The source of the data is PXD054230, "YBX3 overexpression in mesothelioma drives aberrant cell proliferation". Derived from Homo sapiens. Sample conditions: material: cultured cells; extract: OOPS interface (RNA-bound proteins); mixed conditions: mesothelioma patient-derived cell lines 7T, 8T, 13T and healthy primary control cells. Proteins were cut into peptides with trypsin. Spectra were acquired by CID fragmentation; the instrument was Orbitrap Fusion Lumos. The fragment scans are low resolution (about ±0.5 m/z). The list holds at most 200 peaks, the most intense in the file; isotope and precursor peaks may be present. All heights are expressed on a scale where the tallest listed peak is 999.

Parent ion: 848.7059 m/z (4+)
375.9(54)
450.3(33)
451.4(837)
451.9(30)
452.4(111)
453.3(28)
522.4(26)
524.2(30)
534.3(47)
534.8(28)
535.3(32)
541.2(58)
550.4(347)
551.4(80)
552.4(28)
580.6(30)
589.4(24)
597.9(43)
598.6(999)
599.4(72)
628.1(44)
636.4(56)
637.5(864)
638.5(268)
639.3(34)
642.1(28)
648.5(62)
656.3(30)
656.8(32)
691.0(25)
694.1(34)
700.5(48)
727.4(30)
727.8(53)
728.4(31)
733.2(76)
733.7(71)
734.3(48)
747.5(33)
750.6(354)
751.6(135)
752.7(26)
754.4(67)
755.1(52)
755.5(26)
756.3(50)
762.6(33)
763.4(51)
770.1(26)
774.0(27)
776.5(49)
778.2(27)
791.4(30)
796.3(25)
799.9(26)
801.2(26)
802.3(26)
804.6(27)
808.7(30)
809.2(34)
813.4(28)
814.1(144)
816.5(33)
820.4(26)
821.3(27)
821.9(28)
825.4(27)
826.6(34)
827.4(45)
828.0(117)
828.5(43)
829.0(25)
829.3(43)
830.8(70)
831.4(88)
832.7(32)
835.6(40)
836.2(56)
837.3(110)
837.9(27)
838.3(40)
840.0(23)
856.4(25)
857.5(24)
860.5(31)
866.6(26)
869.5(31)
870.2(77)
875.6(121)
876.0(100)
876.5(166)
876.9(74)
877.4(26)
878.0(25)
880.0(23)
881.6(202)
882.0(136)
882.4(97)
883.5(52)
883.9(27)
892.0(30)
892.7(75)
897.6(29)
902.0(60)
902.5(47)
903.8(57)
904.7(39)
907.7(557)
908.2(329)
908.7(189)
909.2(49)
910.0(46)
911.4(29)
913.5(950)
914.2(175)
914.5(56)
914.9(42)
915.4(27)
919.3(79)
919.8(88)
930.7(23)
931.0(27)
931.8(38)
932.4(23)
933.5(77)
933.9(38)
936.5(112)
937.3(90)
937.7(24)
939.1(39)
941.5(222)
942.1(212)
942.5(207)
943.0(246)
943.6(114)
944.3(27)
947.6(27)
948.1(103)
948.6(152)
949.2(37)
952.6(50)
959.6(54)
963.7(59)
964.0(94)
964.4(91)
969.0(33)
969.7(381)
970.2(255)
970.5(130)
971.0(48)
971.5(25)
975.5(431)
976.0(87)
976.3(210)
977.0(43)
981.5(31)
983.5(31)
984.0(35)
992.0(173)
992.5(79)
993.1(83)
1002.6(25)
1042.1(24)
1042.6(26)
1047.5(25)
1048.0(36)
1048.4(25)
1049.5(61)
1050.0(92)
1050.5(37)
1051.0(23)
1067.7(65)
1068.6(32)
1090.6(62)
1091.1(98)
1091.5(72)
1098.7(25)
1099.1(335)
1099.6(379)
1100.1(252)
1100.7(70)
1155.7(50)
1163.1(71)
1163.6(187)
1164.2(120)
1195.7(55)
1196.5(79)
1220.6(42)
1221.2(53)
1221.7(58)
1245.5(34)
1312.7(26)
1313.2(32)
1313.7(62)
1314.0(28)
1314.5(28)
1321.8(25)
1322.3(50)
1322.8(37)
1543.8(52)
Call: [TMTpro]-TEIDK[TMTpro]PSQM[Oxidation]Q[Deamidated]VTDVQDNSISVK[TMTpro] (40%); or [TMTpro]-TEIDK[TMTpro]PSQM[Oxidation]QVTDVQDN[Deamidated]SISVK[TMTpro] (30%)
Neutral mass: 3390.794 Da
Interpreted peaks (best match):
451.4: y(1)
550.4: y(2)
551.4: y(2) isotope
598.6: b(5)++
637.5: y(3)
638.5: y(3) isotope
648.5: b(3)
750.6: y(4)
751.6: y(4) isotope
763.4: b(4)
828.0: b(9)++
942.1: b(11)++
943.0: y(14)++
1050.0: b(13)++
1099.1: y(17)++
1163.6: b(15)++